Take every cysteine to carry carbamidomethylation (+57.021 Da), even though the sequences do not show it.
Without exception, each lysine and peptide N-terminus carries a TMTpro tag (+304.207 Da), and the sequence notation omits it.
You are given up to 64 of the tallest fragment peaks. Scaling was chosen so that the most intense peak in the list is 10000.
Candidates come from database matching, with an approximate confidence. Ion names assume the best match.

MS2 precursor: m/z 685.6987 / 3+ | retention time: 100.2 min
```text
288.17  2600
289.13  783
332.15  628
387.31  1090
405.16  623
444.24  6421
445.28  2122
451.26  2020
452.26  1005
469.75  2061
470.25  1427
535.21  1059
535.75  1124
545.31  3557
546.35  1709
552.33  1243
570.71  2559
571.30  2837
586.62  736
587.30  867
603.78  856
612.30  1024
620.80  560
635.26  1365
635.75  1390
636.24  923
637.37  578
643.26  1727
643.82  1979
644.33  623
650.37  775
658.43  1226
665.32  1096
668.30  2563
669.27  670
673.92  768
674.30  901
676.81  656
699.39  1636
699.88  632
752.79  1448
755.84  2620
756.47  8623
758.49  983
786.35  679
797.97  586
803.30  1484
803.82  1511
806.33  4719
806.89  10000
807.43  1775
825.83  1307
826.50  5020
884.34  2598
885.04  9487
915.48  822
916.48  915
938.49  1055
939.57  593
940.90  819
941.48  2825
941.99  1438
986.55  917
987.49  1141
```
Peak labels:
  288.17 y2
  387.31 y3
  444.24 y4
  545.31 y5
  658.43 y6
  786.35 y7
  915.48 y8
  986.55 y9
  938.49 b6
  570.71 b8++
  635.26 b9++
  699.39 b10++
  755.84 b11++
  806.89 b12++
  884.34 b14++
  940.90 b15++
  445.28 y4 isotope
  546.35 y5 isotope
  939.57 b6 isotope
Potential peptides:
1. FASAQEMAEQLTGVLR (90%)
Elemental formula: C83[13C]7H148N22[15N]2O28S; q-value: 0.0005; Protein match: Serine/threonine-protein kinase PknG (KY5_2808, A0A291Q8I0); Location: 438-453; Protein's organism: Streptomyces formicae; Order not shown by the fragments: F1-E6

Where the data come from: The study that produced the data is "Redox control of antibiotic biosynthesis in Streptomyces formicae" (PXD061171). Taxon: Streptomyces formicae. Recorded for this sample: material: whole-cell biomass; medium: SFM agar; time: 5 days growth. Protease for the digest: trypsin. MS instrument: Orbitrap Eclipse | fragmentation: CID. Fragment m/z values are accurate only to about 0.5.